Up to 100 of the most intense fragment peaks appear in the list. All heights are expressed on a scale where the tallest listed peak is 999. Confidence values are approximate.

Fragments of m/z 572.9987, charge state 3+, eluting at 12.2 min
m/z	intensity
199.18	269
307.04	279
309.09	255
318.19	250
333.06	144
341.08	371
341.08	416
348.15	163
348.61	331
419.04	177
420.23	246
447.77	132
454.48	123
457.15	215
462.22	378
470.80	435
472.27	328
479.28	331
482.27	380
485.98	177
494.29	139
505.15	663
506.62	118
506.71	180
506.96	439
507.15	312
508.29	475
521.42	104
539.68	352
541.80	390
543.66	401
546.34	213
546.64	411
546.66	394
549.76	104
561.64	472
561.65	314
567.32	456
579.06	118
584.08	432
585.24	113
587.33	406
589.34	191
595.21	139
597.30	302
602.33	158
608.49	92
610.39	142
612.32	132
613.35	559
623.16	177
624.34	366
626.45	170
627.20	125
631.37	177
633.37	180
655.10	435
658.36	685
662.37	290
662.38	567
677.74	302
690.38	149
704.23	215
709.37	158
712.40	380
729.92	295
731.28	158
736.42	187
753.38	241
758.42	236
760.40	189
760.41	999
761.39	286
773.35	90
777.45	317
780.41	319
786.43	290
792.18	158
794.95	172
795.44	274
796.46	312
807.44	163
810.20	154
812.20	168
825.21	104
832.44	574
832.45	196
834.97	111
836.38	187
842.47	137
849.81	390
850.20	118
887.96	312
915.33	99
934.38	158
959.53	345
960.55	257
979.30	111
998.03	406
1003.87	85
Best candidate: KAGHPPAVKAGGMRIVQ 60%
Peak assignments:
760.41 y(7)
959.53 y(9)
662.38 y(13)(2+)
794.95 y(16)(2+)
758.42 b(8)
479.28 b(10)(2+)
736.42 b(15)(2+)
786.43 y(16)-NH3(2+)
777.45 b(16)-NH3(2+)
567.32 precursor-NH3(3+)

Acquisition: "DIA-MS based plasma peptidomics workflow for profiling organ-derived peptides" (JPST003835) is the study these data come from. organism=Mus musculus. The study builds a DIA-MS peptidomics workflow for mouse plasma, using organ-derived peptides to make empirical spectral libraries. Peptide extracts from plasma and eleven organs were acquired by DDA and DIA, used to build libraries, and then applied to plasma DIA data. Recorded for this sample: material: liver; extract: endogenous peptide extract. No protease was added before measurement. Spectra from timsTOF HT.